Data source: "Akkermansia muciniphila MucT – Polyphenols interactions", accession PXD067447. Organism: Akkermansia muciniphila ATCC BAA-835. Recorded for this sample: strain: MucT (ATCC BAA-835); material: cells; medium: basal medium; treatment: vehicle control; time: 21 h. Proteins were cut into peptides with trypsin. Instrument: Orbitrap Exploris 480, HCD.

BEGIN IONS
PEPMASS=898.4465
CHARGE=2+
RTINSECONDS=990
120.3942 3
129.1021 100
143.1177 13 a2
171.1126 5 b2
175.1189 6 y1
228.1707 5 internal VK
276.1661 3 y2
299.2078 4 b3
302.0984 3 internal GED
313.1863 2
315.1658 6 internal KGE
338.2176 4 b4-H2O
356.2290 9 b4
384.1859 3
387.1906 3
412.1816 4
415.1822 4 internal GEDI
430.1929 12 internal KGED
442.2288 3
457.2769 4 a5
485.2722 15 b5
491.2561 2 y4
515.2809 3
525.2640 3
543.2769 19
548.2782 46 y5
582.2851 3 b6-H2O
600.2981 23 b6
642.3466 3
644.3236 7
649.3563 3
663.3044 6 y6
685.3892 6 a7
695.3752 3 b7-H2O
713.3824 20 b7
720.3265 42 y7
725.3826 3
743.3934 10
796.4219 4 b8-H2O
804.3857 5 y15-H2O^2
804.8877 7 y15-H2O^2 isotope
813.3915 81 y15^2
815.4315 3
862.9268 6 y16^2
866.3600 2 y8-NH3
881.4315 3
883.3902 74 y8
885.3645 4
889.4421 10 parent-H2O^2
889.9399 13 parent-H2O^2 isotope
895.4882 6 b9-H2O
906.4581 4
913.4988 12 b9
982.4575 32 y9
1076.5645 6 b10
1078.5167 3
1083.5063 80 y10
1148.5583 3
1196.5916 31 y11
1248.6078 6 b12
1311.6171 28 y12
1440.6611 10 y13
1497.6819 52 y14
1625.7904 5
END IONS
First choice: AVKGEDITVYGDGSQTR (very high)
Mods: none
Backbone bonds with an ion: 15 of 16
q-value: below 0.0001
Taxon: Akkermansia muciniphila
Measured neutral mass: 1794.878 Da
Order taken from the database: S14-Q15